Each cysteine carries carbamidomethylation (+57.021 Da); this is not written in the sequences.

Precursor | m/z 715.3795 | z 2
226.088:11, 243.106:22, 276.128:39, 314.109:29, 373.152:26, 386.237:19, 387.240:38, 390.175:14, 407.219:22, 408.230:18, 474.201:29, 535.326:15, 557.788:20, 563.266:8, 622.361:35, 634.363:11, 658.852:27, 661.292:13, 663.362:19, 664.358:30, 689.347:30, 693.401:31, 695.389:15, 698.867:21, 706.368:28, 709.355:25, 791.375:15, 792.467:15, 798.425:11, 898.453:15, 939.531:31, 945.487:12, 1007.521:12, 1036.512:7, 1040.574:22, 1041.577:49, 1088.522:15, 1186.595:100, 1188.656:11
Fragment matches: {"535.326": "y4+", "622.361": "y5+ +S", "693.401": "y6+ +A", "792.467": "y7+ +V", "939.531": "y8+ +F", "1040.574": "y9+ +T", "243.106": "b2+ +NQ", "390.175": "b3+ +F", "1186.595": "b10+", "373.152": "b3-NH3+", "474.201": "b4-NH3+", "791.375": "b7-NH3+", "706.368": "parent-H2O++"}
Interpretation: NQFTFVASKYPK [99%]
Modifications: none | Error: +3.0 ppm | Share of listed intensity explained: 42% | Order taken from the database: N1-Q2, K9-Y10, P11-K12

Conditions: Sample source (organism): Flavobacterium johnsoniae. Proteins were digested with trypsin. Instrument = timsTOF Pro.